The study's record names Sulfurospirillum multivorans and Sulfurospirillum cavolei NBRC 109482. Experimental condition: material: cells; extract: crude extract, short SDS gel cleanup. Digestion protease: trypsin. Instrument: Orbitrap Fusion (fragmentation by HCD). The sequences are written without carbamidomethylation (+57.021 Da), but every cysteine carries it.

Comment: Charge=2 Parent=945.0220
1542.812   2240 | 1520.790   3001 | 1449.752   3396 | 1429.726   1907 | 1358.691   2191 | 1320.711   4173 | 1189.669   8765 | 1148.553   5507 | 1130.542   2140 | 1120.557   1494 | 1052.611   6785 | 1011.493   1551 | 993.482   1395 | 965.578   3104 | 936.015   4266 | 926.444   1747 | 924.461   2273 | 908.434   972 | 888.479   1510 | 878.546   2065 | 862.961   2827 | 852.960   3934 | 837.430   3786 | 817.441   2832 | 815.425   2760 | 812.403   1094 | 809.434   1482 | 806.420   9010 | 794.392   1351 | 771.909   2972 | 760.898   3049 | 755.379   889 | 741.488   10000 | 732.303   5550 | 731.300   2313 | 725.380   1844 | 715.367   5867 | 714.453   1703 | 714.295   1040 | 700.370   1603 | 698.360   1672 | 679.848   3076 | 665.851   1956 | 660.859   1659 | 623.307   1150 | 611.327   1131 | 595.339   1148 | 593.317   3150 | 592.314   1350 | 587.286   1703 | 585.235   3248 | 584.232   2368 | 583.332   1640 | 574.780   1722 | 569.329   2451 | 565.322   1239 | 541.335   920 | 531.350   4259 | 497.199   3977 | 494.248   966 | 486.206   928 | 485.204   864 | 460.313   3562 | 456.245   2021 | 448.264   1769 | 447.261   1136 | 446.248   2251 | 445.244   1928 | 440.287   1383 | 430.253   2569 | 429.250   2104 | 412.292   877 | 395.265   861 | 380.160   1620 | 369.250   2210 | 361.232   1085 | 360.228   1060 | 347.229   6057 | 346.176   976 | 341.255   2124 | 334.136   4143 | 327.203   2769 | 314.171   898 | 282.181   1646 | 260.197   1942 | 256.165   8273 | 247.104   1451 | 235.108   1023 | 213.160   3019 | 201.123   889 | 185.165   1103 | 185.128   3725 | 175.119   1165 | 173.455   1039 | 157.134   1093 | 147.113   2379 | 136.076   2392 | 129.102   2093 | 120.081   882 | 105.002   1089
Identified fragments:
y1 +K: 147.11
y2 +I: 260.20
y3 +S: 347.23
y4 +L: 460.31
y5 +A: 531.35
y7 +PI: 741.49
y8 +H: 878.55
y9 +S: 965.58
y10 +S: 1052.61
y11 +H: 1189.67
y11^2: 595.34
y12 +M: 1320.71
y12^2: 660.86
y13 +E: 1449.75
y13^2: 725.38
y14 +A: 1520.79
y14^2: 760.90
y15^2 +L: 817.44
y16^2 +A: 852.96
y17^2 +A: 888.48
b2 +LA: 185.13
b3 +A: 256.17
b4 +L: 369.25
b5 +A: 440.29
b6 +E: 569.33
b7 +M: 700.37
b8 +H: 837.43
b9 +S: 924.46
b10 +S: 1011.49
b11 +H: 1148.55
b11^2: 574.78
b12^2 +P: 623.31
b13 +I: 1358.69
b13^2: 679.85
b14 +A: 1429.73
b14^2: 715.37
b15 +L: 1542.81
b15^2: 771.91
b16^2 +S: 815.43
y1-H2O: 129.10
b10-H2O: 993.48
b11-H2O: 1130.54
b16-H2O^2: 806.42
b17-H2O^2: 862.96
a2: 157.13
a4: 341.26
a5: 412.29
a6: 541.34
a8: 809.43
a11: 1120.56
p-H2O^2: 936.02
internal-LS: 201.12
internal-PIA: 282.18
internal-LAE: 314.17
internal-AALA: 327.20
internal-PIAL: 395.27
Rank 1: LAALAEMHSSHPIALSIK (almost certain)
PTMs: none
Chemical formula: C84H141N23O24S
Calculated monoisotopic mass: 1888.0241 Da
Precursor mass error: +2.9 ppm
Backbone bonds with an ion: 17 of 17
Source protein: P-type Zn(2+) transporter (SMUL_1016, A0AA86E1Y7)
Order taken from the database: none